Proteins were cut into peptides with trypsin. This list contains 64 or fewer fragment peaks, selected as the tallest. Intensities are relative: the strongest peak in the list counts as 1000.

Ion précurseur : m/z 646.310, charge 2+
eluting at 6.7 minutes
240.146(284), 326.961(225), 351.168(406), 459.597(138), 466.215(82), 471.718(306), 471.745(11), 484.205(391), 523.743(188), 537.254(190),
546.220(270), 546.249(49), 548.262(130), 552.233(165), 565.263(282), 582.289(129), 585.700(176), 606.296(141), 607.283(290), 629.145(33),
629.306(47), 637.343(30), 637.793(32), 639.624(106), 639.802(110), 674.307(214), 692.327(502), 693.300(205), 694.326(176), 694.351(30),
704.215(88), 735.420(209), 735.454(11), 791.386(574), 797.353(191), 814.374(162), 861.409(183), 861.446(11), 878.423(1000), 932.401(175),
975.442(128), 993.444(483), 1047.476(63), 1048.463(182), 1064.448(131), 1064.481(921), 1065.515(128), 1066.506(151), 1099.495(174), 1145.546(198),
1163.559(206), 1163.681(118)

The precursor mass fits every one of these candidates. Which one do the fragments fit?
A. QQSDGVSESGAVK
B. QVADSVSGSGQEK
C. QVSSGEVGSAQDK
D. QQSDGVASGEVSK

B: QVADSVSGSGQEK. Ion matches (b and y): 2 for A, 8 for B, 4 for C and 2 for D.

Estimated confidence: 99%
Fragment matches: y9 (878.423), y11 (1064.481), y8 (791.386), y7 (692.327), y10 (993.444), b5-NH3 (484.205), y7-H2O (674.307), y12 (1163.559), y12-H2O (1145.546), y11-H2O 2+ (523.743), y9-NH3 (861.409), b9-NH3 (814.374), y5 (548.262), y12 2+ (582.289), y10-H2O (975.442), y11-NH3 (1047.476), precursor-NH3 2+ (637.793)